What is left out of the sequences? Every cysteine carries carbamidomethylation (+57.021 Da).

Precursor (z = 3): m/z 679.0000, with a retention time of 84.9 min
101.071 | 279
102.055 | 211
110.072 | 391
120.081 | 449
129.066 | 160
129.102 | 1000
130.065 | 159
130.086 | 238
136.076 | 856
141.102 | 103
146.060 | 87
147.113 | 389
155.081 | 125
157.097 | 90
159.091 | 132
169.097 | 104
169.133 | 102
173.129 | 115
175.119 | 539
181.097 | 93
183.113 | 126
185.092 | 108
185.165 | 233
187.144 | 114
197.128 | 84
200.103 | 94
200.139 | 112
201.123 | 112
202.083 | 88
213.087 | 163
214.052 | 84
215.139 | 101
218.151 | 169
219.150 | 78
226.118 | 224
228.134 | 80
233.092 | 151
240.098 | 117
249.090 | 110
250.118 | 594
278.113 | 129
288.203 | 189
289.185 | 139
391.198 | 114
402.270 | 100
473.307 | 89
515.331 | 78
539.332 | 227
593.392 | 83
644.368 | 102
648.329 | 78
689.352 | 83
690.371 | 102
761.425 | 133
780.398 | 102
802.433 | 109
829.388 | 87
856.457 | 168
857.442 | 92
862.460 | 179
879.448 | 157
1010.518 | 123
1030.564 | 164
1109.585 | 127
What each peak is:
147.11  y1+
218.15  y2+
289.19  y3+
402.27  y4+
473.31  y5+
879.45  y15++
278.11  b2+
391.20  b3+
129.10  y1-H2O+
130.09  y1-NH3+
200.14  y2-H2O+
201.12  y2-NH3+
250.12  a2+
101.07  imm. Q
102.06  imm. E
136.08  imm. Y
159.09  imm. W
Top hit: NYLWREEN[Deamidated]AEQQALAAK - 0.55; or NYLWREENAEQ[Deamidated]QALAAK - 0.15; or NYLWREENAEQQ[Deamidated]ALAAK - 0.15
The site of the modification is ambiguous.
From protein: Structural maintenance of chromosomes protein 3 (SMC3, Q9UQE7)
Taxon: Homo sapiens
Measured neutral mass: 2033.978 Da

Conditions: Sample: Homo sapiens. Sample conditions: material: peripheral blood mononuclear cells; treatment: untreated control; extract: nuclear proteins; method: Q Exactive LC-MS/MS. Proteins were subjected to digestion with trypsin. Frag. method: HCD.